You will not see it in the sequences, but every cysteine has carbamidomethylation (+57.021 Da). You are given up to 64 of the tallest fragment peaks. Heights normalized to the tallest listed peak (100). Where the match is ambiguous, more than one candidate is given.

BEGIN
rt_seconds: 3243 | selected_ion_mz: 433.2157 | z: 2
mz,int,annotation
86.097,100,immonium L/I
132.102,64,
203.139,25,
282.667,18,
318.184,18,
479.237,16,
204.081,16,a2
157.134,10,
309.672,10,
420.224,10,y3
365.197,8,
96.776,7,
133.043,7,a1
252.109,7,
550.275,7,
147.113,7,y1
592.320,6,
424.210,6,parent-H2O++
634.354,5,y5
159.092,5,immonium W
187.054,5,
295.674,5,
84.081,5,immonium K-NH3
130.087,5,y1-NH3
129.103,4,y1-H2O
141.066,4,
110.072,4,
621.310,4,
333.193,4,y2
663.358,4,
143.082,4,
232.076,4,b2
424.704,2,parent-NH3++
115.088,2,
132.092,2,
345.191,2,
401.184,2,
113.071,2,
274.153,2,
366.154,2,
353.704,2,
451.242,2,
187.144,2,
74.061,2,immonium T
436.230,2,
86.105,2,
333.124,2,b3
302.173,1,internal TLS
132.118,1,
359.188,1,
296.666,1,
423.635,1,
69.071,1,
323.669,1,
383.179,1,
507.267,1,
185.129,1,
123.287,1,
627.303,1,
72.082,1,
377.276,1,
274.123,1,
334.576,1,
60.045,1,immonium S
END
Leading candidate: CATLSWK - 0.95
Elemental formula: C38H60N10O11S; Error: +0.5 ppm; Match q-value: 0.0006; Protein match: Zinc-dependent sulfurtransferase SufU (sufU, O32163); Species: Bacillus subtilis; Residues the ladder does not order: C1-A2

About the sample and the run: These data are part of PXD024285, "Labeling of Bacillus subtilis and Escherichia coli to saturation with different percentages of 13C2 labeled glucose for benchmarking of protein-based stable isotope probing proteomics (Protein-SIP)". The study's record names Escherichia coli and Bacillus subtilis subsp. subtilis 6051-HGW. Benchmark for protein-based stable isotope probing: Escherichia coli and Bacillus subtilis pure cultures were grown to saturation labeling with glucose in which 0 to 10% was replaced by single-carbon labeled 13C2 glucose (eight levels, triplicate cultures). Proteomes were measured to test algorithms estimating 13C content of peptides. The sample: strain: ATCC 6051; material: cells; medium: Bacillus minimal medium with glucose; treatment: glucose-2-13C labeling; dose: 0% 13C2 glucose (natural abundance). The proteins had been digested by trypsin. Spectra were acquired by HCD fragmentation; the instrument was Q Exactive Plus.